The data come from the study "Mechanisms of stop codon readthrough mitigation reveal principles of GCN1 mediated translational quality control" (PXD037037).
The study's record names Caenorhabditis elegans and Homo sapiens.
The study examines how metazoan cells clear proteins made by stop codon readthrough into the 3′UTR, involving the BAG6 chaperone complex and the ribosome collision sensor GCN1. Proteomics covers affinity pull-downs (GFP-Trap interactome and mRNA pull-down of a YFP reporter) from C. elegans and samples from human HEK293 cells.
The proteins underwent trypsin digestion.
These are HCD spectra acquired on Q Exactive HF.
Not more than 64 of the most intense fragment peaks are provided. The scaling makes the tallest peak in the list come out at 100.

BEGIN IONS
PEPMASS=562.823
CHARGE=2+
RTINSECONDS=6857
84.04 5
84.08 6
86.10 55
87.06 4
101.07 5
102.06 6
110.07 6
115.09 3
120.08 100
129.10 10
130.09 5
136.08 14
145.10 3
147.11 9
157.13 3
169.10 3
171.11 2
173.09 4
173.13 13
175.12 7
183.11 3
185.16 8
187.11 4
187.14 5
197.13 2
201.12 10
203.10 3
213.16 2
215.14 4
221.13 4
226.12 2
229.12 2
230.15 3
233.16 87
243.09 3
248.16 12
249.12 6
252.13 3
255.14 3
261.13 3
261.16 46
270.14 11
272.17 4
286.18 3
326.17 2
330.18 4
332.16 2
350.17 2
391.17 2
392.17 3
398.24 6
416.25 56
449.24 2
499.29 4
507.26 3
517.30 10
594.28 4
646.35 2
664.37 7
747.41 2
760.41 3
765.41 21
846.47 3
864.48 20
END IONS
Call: FLVTFTPATK 99%
PTMs: none; Elemental formula: C55H85N11O14; Monoisotopic mass: 1123.6277 Da; Bonds covered: 7 of 9; Source protein: Calponin-homology (CH) domain-containing protein (fln-2, D0VWL6); Location: 1979-1988; Protein's organism: Caenorhabditis elegans; Observed mass: 1123.631 Da
Ion assignments: imm K-NH3 at 84.08, imm L/I at 86.10, imm F at 120.08, y1-H2O at 129.10, y1-NH3 at 130.09, internal AT-CO at 145.10, y1 at 147.11, internal PA at 169.10, internal AT at 173.09, internal VT-CO at 173.13, internal VT-H2O at 183.11, internal LV-CO at 185.16, internal VT at 201.12, internal LV at 213.16, internal TF-CO at 221.13, y2-H2O at 230.15, a2 at 233.16, y2 at 248.16, internal TF at 249.12, internal TPA-H2O at 252.13, b2 at 261.16, internal TPA at 270.14, internal TFT-H2O at 332.16, internal TFT at 350.17, y4-H2O at 398.24, y4 at 416.25, internal VTFT at 449.24, y5-H2O at 499.29, y5 at 517.30, y6-H2O at 646.35, y6 at 664.37, y7-H2O at 747.41, y7 at 765.41, y8-H2O at 846.47, y8 at 864.48